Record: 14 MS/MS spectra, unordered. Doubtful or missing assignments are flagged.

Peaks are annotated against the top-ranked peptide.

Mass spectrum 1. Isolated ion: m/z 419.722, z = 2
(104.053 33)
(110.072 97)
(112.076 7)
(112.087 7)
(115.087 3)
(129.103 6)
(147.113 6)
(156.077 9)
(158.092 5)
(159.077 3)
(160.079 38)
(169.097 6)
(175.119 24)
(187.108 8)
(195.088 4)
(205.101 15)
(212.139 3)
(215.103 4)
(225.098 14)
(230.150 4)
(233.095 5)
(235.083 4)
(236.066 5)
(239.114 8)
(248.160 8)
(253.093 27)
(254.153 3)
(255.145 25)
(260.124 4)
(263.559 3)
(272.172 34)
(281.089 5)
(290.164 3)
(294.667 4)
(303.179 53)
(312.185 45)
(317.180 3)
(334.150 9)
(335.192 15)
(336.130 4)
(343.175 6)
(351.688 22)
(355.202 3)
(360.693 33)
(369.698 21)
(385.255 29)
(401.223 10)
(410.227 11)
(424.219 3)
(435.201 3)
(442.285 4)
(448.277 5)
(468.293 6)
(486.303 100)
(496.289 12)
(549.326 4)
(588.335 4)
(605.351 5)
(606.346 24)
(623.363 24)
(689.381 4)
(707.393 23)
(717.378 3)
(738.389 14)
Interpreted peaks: 147.113 is y1 +K | 248.160 is y2 +T | 335.192 is y3 +S | 448.277 is y4 +L | 549.326 is y5 +T | 606.346 is y6 +G | 707.393 is y7 +T | 233.095 is b2 +MT | 129.103 is y1-H2O | 230.150 is y2-H2O | 317.180 is y3-H2O | 588.335 is y6-H2O | 689.381 is y7-H2O | 205.101 is a2 | 104.053 is immonium M
Match: MTGTLSTK
Match probability: 99%
Close rivals: none in contention
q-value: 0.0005; Protein's organism: Arabidopsis thaliana; Residues the ladder does not order: none

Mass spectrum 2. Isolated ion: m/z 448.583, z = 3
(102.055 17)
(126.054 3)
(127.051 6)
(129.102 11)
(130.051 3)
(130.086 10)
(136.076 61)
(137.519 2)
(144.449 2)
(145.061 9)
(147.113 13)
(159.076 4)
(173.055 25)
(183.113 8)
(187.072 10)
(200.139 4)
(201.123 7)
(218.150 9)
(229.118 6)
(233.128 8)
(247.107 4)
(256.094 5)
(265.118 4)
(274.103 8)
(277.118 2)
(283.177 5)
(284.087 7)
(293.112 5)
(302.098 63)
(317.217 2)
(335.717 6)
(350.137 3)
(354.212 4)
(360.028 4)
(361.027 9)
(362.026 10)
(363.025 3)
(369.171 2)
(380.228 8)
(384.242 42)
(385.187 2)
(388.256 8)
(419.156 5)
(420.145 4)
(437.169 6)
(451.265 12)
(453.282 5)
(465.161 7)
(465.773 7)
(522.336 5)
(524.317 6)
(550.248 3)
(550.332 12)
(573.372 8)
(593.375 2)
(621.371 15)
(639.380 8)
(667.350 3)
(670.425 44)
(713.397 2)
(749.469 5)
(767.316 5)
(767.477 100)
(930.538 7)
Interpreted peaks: 147.113 is y1 +K | 218.150 is y2 +A | 317.217 is y3 +V | 388.256 is y4 +A | 573.372 is y5 +K[Carbamidomethyl] | 670.425 is y6 +P | 335.717 is y6 2+ | 767.477 is y7 +P | 384.242 is y7 2+ | 930.538 is y8 +Y | 465.773 is y8 2+ | 129.102 is y1-H2O | 130.086 is y1-NH3 | 201.123 is y2-NH3 | 200.139 is a2 | 159.076 is int(GE-CO) | 187.072 is int(GE) | 265.118 is int(EY-CO) | 283.177 is int(PK[Carbamidomethyl]) | 293.112 is int(EY) | 350.137 is int(GEY) | 354.212 is int(PK[Carbamidomethyl]A) | 380.228 is int(PPK[Carbamidomethyl]) | 451.265 is int(PPK[Carbamidomethyl]A) | 453.282 is int(PK[Carbamidomethyl]AV) | 524.317 is int(PK[Carbamidomethyl]AVA) | 550.332 is int(PPK[Carbamidomethyl]AV) | 621.371 is int(PPK[Carbamidomethyl]AVA) | 102.055 is immonium E | 136.076 is immonium Y
Match: LNGEYPPK[Carbamidomethyl]AVAK
Match probability: 90%
Close rivals: none in contention
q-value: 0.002; Protein's organism: Arabidopsis thaliana; Residues the ladder does not order: L1-E4

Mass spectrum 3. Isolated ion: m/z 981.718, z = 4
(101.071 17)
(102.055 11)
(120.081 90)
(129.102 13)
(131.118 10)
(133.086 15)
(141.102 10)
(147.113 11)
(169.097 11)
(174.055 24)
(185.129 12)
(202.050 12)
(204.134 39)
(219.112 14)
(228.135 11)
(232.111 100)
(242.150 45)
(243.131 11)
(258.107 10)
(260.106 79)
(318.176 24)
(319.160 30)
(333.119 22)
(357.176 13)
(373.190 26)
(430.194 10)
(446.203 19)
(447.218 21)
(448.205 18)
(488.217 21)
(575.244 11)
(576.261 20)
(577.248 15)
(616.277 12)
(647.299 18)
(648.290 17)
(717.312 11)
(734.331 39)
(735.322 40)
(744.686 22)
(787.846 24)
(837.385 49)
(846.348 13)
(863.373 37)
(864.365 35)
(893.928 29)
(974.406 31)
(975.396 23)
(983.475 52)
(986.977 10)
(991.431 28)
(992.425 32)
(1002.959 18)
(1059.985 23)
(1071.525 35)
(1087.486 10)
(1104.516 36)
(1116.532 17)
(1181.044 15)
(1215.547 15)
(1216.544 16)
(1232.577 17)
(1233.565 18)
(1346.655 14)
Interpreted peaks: 147.113 is y1 +K | 204.134 is y2 +G | 318.176 is y3 +N | 447.218 is y4 +E | 576.261 is y5 +E | 647.299 is y6 +A | 734.331 is y7 +S | 863.373 is y8 +E | 991.431 is y9 +Q | 1104.516 is y10 +L | 1232.577 is y11 +Q | 260.106 is b2 +C[Carbamidomethyl]V | 373.190 is b3 +L | 488.217 is b4 +D | 616.277 is b5 +Q | 1071.525 is b9 | 787.846 is b14 2+ | 837.385 is b15 2+ +V | 893.928 is b16 2+ +L | 1002.959 is b17 2+ +W[Dioxidation] | 1059.985 is b18 2+ +N | 1116.532 is b19 2+ +L | 1181.044 is b20 2+ +E | 129.102 is y1-H2O | 430.194 is y4-NH3 | 846.348 is y8-NH3 | 974.406 is y9-NH3 | 1087.486 is y10-NH3 | 1215.547 is y11-NH3 | 232.111 is a2 | 185.129 is int(AL) | 219.112 is int(FA) | 228.135 is int(NL) | 242.150 is int(LQ) | 258.107 is int(QE) | 333.119 is int(W[Dioxidation]N) | 357.176 is int(LDQ) | 446.203 is int(LW[Dioxidation]N) | 575.244 is int(W[Dioxidation]NLE) | 101.071 is immonium Q | 102.055 is immonium E | 120.081 is immonium F | 1216.544 is y11-NH3 isotope
Match: C[Carbamidomethyl]VLDQGIERPSM[Oxidation]GDVLW[Dioxidation]NLEFALQLQESAEENGK
Match probability: 85%
Close rivals: none of these, 15%
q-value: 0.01; Residues the ladder does not order: C1-V2, G6-R9, P10-D14, F21-L23

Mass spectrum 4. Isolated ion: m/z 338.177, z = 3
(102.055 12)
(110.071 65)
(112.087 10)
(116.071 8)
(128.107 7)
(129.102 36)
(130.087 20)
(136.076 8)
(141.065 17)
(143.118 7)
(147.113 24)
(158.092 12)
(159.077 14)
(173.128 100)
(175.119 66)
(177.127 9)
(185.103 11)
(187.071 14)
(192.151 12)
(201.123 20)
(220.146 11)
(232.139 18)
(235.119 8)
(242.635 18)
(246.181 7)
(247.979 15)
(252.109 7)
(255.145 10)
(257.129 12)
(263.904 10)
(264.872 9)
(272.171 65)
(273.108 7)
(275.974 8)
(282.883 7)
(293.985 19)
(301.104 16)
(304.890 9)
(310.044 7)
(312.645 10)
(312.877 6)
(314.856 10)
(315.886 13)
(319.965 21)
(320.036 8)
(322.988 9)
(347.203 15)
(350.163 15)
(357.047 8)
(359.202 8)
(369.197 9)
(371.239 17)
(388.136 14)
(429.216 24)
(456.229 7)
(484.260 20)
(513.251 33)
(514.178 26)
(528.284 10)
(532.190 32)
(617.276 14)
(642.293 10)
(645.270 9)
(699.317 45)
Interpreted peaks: 175.119 is y1 +R | 232.139 is y2 +G | 369.197 is y3 +H | 185.103 is y3 2+ | 456.229 is y4 +S | 513.251 is y5 +G | 257.129 is y5 2+ | 642.293 is y6 +E | 699.317 is y7 +G | 350.163 is y7 2+ | 201.123 is b2 +SL | 158.092 is y1-NH3 | 312.645 is y6-H2O 2+ | 173.128 is a2 | 102.055 is immonium E | 110.071 is immonium H | 112.087 is immonium R-NH3
Match: SLIGEGSHGR
Match probability: 75%
Close rivals: none of these, 25%

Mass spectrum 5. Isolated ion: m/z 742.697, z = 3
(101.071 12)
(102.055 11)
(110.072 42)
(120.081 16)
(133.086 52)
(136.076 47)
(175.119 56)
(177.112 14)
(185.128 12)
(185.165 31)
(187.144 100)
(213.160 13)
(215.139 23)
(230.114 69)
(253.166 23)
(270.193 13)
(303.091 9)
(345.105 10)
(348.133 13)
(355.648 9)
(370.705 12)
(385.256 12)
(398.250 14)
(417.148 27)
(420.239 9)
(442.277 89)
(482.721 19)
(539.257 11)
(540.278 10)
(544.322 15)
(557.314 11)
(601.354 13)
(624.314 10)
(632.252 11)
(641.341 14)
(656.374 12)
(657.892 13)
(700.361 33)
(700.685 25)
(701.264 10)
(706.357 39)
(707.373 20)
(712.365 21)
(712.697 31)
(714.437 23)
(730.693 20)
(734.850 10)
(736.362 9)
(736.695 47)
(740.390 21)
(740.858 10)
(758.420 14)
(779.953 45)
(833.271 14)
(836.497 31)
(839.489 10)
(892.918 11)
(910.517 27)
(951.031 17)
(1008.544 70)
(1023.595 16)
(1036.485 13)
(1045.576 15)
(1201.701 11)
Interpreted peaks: 175.119 is y1 +R | 385.256 is y3 +PL | 442.277 is y4 +G | 656.374 is y6 +VD | 624.314 is b11 2+ | 892.918 is b15 2+ | 270.193 is y2-H2O | 540.278 is y5-NH3 | 736.695 is p-H2O 3+ | 102.055 is immonium E | 110.072 is immonium H | 136.076 is immonium Y
Match: LHH[Oxidation]ENVVALM[Oxidation]AYC[Carbamidomethyl]VDGPLR
Match probability: 20%
Close rivals: LH[Oxidation]HENVVALM[Oxidation]AYC[Carbamidomethyl]VDGPLR, 15%; none of these, 65%
Same sequence; the site is what is uncertain.

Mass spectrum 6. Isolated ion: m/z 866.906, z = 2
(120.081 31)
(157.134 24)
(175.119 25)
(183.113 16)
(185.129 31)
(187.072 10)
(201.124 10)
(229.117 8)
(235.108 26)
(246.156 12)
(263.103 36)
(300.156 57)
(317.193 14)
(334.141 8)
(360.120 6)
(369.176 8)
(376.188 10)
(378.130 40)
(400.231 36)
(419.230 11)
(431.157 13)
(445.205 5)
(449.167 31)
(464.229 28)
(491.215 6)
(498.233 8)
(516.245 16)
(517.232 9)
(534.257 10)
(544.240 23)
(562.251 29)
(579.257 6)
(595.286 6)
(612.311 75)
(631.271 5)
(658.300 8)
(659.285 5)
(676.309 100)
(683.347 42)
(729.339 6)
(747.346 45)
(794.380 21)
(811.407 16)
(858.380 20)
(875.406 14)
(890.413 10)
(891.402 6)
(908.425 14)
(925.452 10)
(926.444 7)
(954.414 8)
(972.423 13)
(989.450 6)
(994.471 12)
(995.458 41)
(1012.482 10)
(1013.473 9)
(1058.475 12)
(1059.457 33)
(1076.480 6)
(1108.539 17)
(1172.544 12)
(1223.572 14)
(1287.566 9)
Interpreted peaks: 175.119 is y1 +R | 246.156 is y2 +A | 317.193 is y3 +A | 464.229 is y4 +M[Oxidation] | 579.257 is y5 +D | 676.309 is y6 +P | 747.346 is y7 +A | 875.406 is y8 +Q | 989.450 is y9 +N | 1076.480 is y10 +S | 595.286 is y11 2+ +L | 185.129 is b2 +IA | 300.156 is b3 +D | 544.240 is b5 +FD[Dehydrated] | 400.231 is y4-CH4SO | 612.311 is y6-CH4SO | 658.300 is y6-H2O | 659.285 is y6-NH3 | 683.347 is y7-CH4SO | 729.339 is y7-H2O | 811.407 is y8-CH4SO | 925.452 is y9-CH4SO | 972.423 is y9-NH3 | 1012.482 is y10-CH4SO | 1058.475 is y10-H2O | 1059.457 is y10-NH3 | 1172.544 is y11-NH3 | 157.134 is a2 | 516.245 is a5 | 183.113 is int(LS-H2O) | 187.072 is int(AD) | 201.124 is int(LS) | 235.108 is int(DF-CO) | 263.103 is int(DF) | 334.141 is int(ADF) | 360.120 is int(DFD[Dehydrated]) | 431.157 is int(ADFD[Dehydrated]) | 120.081 is immonium F
Match: IADFD[Dehydrated]LSNQAPDM[Oxidation]AAR
Match probability: 60%
Close rivals: IADFDLS[Dehydrated]NQAPDM[Oxidation]AAR, 20%; none of these, 20%
Same sequence; the site is what is uncertain.

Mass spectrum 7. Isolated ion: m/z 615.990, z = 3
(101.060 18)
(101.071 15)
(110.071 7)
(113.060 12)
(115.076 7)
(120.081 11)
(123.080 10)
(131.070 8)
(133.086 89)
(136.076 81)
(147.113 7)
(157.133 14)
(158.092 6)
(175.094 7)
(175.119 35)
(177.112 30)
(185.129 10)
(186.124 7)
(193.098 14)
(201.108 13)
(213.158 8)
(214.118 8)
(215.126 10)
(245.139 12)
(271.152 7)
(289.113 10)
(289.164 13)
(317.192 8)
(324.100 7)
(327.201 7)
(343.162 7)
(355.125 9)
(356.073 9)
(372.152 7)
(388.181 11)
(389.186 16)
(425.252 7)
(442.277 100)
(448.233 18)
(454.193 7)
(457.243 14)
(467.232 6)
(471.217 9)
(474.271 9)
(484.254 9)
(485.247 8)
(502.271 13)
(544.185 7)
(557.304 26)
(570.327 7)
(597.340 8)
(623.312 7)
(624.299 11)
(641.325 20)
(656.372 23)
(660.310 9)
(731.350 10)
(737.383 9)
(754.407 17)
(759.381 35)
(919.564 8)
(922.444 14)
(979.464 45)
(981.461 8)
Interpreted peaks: 175.119 is y1 +R | 442.277 is y4 +GPL | 557.304 is y5 +D | 656.372 is y6 +V | 759.381 is y7 +C | 922.444 is y8 +Y | 979.464 is y9 +G | 372.152 is b3 +QEN | 471.217 is b4 +V | 641.325 is b6 +VA | 754.407 is b7 +L | 158.092 is y1-NH3 | 425.252 is y4-NH3 | 355.125 is b3-NH3 | 454.193 is b4-NH3 | 623.312 is b6-H2O | 624.299 is b6-NH3 | 737.383 is b7-NH3 | 101.071 is a1 | 157.133 is int(AL-CO) | 185.129 is int(AL) | 186.124 is int(NV-CO) | 214.118 is int(NV) | 324.100 is int(GYC) | 343.162 is int(ENV) | 136.076 is immonium Y
Match: QENVVALLGYCVDGPLR
Match probability: 99%
Close rivals: none in contention
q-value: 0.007; Residues the ladder does not order: Q1-N3, V5-A6, G14-L16

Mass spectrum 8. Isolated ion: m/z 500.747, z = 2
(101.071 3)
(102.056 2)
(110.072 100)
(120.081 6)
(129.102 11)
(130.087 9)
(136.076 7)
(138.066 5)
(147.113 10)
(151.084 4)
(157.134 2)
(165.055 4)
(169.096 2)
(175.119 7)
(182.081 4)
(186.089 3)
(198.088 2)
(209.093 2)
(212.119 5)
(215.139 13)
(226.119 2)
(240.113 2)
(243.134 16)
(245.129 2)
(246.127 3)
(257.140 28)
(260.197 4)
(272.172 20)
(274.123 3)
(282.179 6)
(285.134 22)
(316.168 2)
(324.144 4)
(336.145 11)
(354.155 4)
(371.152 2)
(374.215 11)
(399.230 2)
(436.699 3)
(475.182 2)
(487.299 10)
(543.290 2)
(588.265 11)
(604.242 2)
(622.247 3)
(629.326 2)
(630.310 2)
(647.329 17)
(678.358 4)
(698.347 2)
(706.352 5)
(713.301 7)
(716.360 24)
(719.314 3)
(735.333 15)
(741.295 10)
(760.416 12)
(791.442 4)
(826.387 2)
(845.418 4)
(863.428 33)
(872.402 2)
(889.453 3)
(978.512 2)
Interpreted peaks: 147.113 is y1 +K | 260.197 is y2 +I | 629.326 is y5 +FAE[Cation:Na] | 716.360 is y6 +S | 863.428 is y7 +F | 285.134 is b2 +HF | 741.295 is b6 | 371.152 is b6 2+ | 129.102 is y1-H2O | 130.087 is y1-NH3 | 698.347 is y6-H2O | 845.418 is y7-H2O | 354.155 is b3-H2O | 257.140 is a2 | 713.301 is a6 | 110.072 is immonium H | 120.081 is immonium F
Match: HFSFAEIK plus a sodium ion in place of a proton (+21.982 Da), site not determined
Match probability: 90%
Close rivals: none in contention

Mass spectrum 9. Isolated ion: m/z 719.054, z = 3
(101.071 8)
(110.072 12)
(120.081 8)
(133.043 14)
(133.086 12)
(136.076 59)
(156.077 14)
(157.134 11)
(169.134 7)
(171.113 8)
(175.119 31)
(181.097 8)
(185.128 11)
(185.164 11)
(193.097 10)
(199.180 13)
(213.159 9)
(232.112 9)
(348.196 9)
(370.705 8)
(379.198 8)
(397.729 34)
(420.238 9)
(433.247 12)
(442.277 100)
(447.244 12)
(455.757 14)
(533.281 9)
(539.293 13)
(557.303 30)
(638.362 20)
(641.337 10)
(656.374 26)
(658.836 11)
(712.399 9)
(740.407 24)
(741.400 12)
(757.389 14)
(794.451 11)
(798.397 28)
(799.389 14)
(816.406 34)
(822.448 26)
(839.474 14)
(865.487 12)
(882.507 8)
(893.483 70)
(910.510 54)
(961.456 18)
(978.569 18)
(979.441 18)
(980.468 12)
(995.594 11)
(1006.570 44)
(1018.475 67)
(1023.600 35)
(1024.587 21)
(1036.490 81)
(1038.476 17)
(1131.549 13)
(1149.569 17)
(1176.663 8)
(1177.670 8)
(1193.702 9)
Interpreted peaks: no assignments
Match: unassigned

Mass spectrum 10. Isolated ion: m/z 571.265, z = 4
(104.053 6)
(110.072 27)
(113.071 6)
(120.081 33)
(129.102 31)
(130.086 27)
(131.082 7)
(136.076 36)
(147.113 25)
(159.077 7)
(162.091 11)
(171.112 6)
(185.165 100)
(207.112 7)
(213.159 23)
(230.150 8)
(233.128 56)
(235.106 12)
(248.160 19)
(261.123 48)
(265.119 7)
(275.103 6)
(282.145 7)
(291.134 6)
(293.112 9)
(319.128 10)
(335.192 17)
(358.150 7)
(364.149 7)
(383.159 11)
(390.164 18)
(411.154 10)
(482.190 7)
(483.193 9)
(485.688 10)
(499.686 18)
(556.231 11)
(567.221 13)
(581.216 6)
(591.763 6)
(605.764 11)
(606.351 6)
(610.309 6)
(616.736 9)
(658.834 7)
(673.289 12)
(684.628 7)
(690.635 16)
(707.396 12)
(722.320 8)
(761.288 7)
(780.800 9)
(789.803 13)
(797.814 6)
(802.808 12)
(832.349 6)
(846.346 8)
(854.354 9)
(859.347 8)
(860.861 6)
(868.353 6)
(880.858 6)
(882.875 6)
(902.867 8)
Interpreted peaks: 147.113 is y1 +K | 248.160 is y2 +T | 335.192 is y3 +S | 707.396 is y7 | 882.875 is y16 2+ | 690.635 is y19 3+ +GTF | 213.159 is b2 +VL | 605.764 is b11 2+ | 129.102 is y1-H2O | 130.086 is y1-NH3 | 230.150 is y2-H2O | 185.165 is a2 | 131.082 is int(GT-CO) | 159.077 is int(GT) | 171.112 is int(LG) | 207.112 is int(YA-CO) | 235.106 is int(YA) | 358.150 is int(GYH) | 104.053 is immonium M | 110.072 is immonium H | 120.081 is immonium F | 136.076 is immonium Y
Match: VLGTFGYHAPEYAMTGTLSTK + a calcium ion in place of two protons (+37.947 Da) (site open)
Match probability: 40%
Close rivals: none of these, 60%

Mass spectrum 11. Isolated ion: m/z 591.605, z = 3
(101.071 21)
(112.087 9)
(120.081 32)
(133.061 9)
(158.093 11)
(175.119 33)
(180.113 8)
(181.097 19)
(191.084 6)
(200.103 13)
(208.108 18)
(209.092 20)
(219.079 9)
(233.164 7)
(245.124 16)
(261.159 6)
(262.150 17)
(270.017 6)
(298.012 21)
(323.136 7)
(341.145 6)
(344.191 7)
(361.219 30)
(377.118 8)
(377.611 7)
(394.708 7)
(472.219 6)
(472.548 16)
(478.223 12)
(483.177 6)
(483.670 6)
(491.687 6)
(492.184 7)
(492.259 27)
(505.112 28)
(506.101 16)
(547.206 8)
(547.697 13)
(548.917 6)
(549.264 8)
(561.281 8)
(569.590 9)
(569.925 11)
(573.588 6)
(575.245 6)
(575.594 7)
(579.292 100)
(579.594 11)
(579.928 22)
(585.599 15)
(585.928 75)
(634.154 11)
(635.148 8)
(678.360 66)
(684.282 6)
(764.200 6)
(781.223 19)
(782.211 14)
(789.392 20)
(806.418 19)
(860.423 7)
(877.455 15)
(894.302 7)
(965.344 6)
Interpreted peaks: 175.119 is y1 +R | 262.150 is y2 +S | 361.219 is y3 +V | 492.259 is y4 +M | 579.292 is y5 +S | 678.360 is y6 +V | 806.418 is y7 +Q | 877.455 is y8 +A | 478.223 is y12 3+ | 548.917 is y14 3+ +PD | 341.145 is b3 +QPD | 158.093 is y1-NH3 | 245.124 is y2-NH3 | 344.191 is y3-NH3 | 561.281 is y5-H2O | 789.392 is y7-NH3 | 394.708 is y7-H2O 2+ | 860.423 is y8-NH3 | 208.108 is b2-H2O | 209.092 is b2-NH3 | 323.136 is b3-H2O | 101.071 is a1 | 585.599 is p-H2O 3+ | 585.928 is p-NH3 3+ | 191.084 is int(SM-CO) | 200.103 is int(AQ) | 219.079 is int(SM) | 233.164 is int(FL-CO) | 261.159 is int(FL) | 112.087 is immonium R-NH3 | 120.081 is immonium F
Match: QPDQEFLAQVSMVSR with a calcium ion in place of two protons (+37.947 Da); the site is not settled
Match probability: 90%
Close rivals: none in contention

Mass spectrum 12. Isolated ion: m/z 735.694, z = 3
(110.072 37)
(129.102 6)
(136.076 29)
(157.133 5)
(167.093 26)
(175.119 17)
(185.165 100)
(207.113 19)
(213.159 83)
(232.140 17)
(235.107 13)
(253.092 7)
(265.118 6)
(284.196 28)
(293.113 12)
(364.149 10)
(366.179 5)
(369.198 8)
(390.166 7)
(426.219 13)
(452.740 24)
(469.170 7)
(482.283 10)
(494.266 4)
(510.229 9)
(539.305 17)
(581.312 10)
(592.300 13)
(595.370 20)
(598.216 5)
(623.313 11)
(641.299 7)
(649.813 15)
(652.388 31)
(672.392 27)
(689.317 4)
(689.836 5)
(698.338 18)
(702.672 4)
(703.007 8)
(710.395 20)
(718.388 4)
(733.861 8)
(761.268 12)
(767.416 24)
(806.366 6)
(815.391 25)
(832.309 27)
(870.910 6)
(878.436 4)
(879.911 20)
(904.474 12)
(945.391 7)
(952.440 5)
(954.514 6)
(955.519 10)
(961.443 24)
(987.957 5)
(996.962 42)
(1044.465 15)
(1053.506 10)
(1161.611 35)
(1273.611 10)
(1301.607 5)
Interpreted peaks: 175.119 is y1 +R | 232.140 is y2 +G | 369.198 is y3 +H | 482.283 is y4 +L | 595.370 is y5 +I | 710.395 is y6 +D | 649.813 is y11 2+ | 698.338 is y12 2+ +P | 733.861 is y13 2+ +A | 815.391 is y14 2+ +Y | 879.911 is y15 2+ +E | 961.443 is y16 2+ +Y | 996.962 is y17 2+ +A | 1053.506 is y18 2+ +L | 702.672 is y18 3+ | 213.159 is b2 +VL | 284.196 is b3 +A | 641.299 is y11-NH3 2+ | 689.317 is y12-H2O 2+ | 806.366 is y14-H2O 2+ | 870.910 is y15-H2O 2+ | 952.440 is y16-H2O 2+ | 987.957 is y17-H2O 2+ | 185.165 is a2 | 207.113 is int(AY-CO) | 235.107 is int(AY) | 253.092 is int(HD) | 265.118 is int(YE-CO) | 293.113 is int(YE) | 366.179 is int(LHD) | 110.072 is immonium H | 136.076 is immonium Y | 703.007 is y18 3+ isotope
Match: VLAYEYAPNGS[Phospho]LHDILHGR
Match probability: 80%
Close rivals: none of these, 20%

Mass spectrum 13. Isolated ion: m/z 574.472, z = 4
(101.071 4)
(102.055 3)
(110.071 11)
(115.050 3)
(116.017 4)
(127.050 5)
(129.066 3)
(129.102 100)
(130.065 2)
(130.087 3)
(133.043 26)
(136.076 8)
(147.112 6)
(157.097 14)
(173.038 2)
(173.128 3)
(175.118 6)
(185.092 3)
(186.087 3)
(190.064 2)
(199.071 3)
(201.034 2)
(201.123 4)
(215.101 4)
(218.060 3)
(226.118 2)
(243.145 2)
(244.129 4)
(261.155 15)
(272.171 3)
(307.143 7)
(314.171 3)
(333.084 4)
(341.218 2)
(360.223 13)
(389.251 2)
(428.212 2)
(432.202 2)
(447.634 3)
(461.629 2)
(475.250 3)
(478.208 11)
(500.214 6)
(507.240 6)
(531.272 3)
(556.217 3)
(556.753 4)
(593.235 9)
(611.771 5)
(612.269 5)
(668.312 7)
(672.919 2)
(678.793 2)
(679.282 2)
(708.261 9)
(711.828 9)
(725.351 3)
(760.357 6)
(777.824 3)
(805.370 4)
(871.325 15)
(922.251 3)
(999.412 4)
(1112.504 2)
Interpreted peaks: 147.112 is y1 +K | 307.143 is y2 +C[Carbamidomethyl] | 478.208 is y4 +GN | 593.235 is y5 +D | 708.261 is y6 +D | 871.325 is y7 +Y | 999.412 is y8 +K | 500.214 is y8 2+ | 1112.504 is y9 +I | 556.753 is y9 2+ | 678.793 is y11 2+ +DE | 157.097 is b2 +GV | 130.087 is y1-NH3 | 612.269 is y10-H2O 2+ | 129.102 is a2 | 190.064 is int(C[Carbamidomethyl]G-CO) | 218.060 is int(C[Carbamidomethyl]G) | 333.084 is int(C[Carbamidomethyl]GD) | 102.055 is immonium E | 133.043 is immonium C(cam) | 136.076 is immonium Y
Match: GVC[Carbamidomethyl]GDM[Oxidation]D[Carbamidomethyl]MDEIKYDDGNC[Carbamidomethyl]K
Match probability: 30%
Close rivals: GVC[Carbamidomethyl]GD[Carbamidomethyl]M[Oxidation]DMDEIKYDDGNC[Carbamidomethyl]K, 30%; none of these, 40%
Same sequence; the site is what is uncertain.

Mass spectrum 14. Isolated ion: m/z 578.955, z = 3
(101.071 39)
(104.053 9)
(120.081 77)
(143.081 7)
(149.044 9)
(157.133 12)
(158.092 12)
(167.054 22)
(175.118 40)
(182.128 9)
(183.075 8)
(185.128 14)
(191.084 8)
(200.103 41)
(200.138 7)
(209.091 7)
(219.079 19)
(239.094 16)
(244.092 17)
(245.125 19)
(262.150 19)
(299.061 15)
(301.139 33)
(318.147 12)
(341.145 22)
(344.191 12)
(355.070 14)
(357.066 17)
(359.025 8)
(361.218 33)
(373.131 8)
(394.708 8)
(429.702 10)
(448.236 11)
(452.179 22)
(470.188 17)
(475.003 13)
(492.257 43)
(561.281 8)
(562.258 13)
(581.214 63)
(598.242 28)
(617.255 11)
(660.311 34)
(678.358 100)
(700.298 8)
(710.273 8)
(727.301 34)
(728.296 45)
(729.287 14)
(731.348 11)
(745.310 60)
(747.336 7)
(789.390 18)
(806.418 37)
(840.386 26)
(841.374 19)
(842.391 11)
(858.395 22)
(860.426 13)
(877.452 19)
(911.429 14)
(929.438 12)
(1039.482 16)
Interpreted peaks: 175.118 is y1 +R | 262.150 is y2 +S | 361.218 is y3 +V | 492.257 is y4 +M | 678.358 is y6 +VS | 806.418 is y7 +Q | 877.452 is y8 +A | 341.145 is b3 +QPD | 598.242 is b5 +QE | 745.310 is b6 +F | 858.395 is b7 +L | 929.438 is b8 +A | 158.092 is y1-NH3 | 245.125 is y2-NH3 | 344.191 is y3-NH3 | 561.281 is y5-H2O | 562.258 is y5-NH3 | 789.390 is y7-NH3 | 394.708 is y7-H2O 2+ | 860.426 is y8-NH3 | 209.091 is b2-NH3 | 452.179 is b4-NH3 | 581.214 is b5-NH3 | 727.301 is b6-H2O | 840.386 is b7-H2O | 841.374 is b7-NH3 | 911.429 is b8-H2O | 1039.482 is b9-H2O | 101.071 is a1 | 157.133 is int(LA-CO) | 185.128 is int(LA) | 191.084 is int(SM-CO) | 200.103 is int(AQ) | 219.079 is int(SM) | 244.092 is int(DQ) | 318.147 is int(VSM) | 470.188 is int(PDQE) | 617.255 is int(PDQEF) | 104.053 is immonium M | 120.081 is immonium F
Match: QPDQEFLAQVSMVSR
Match probability: 80%
Close rivals: QPNEEFLAQVSMVSR, 10%
The evidence is split between these peptides.

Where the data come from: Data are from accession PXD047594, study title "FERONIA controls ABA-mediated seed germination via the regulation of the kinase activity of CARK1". The material is from Arabidopsis thaliana. The study asks how the receptor-like kinase FERONIA controls ABA-mediated seed germination through the cytoplasmic kinase CARK1. The single deposited run is an LC-MS/MS analysis of CARK1 protein pulled down by immunoprecipitation, used to map the residues that FER phosphorylates. IP pull-down proteins on beads denatured in GdmCl, filter-aided trypsin digestion (10 kDa), C18 stage-tip desalting; nanoLC C18 90 min gradient on Q Exactive HF-X, positive DDA top-20 HCD. Experimental condition: material: immunoprecipitated protein; extract: immunoprecipitation, tryptic digest. Proteolysis was carried out with trypsin. Note that fragmentation was by HCD.